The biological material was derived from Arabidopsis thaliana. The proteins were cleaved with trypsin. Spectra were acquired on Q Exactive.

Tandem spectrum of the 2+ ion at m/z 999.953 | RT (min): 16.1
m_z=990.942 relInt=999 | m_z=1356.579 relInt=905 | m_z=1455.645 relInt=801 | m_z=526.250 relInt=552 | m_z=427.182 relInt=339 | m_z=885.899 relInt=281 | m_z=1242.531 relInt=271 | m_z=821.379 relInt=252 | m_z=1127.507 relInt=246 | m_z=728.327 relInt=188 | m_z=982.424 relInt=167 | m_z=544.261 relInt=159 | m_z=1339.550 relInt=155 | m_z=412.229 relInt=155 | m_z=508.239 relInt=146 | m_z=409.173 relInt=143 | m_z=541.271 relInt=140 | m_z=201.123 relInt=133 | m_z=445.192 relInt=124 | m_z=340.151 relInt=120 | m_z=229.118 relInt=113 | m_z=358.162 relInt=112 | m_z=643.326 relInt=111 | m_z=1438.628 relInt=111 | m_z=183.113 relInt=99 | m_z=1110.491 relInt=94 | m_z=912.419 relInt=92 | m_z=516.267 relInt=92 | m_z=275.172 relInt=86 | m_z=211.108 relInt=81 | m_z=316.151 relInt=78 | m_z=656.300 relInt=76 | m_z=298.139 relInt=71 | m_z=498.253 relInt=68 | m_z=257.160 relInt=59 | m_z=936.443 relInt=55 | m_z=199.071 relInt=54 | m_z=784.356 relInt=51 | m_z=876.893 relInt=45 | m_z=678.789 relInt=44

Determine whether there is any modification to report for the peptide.
No, none to report.

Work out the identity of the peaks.
275.172 = y2 | 412.229 = y3 | 541.271 = y4 | 656.300 = y5 | 784.356 = y6 | 912.419 = y7 | 1127.507 = y9 | 1242.531 = y10 | 1356.579 = y11 | 678.789 = y11²⁺ | 1455.645 = y12 | 728.327 = y12²⁺ | 821.379 = y14²⁺ | 885.899 = y15²⁺ | 229.118 = b2 | 358.162 = b3 | 445.192 = b4 | 544.261 = b5 | 643.326 = b6 | 257.160 = y2-H2O | 982.424 = y8-NH3 | 1110.491 = y9-NH3 | 1339.550 = y11-NH3 | 1438.628 = y12-NH3 | 876.893 = y15-H2O²⁺ | 211.108 = b2-H2O | 340.151 = b3-H2O | 427.182 = b4-H2O | 526.250 = b5-H2O | 201.123 = a2 | 516.267 = a5 | 990.942 = prec-H2O²⁺ | 298.139 = internal VES-H2O | 316.151 = internal VES

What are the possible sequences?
{"EVESVVNDQSQQDEHQK": "99%"}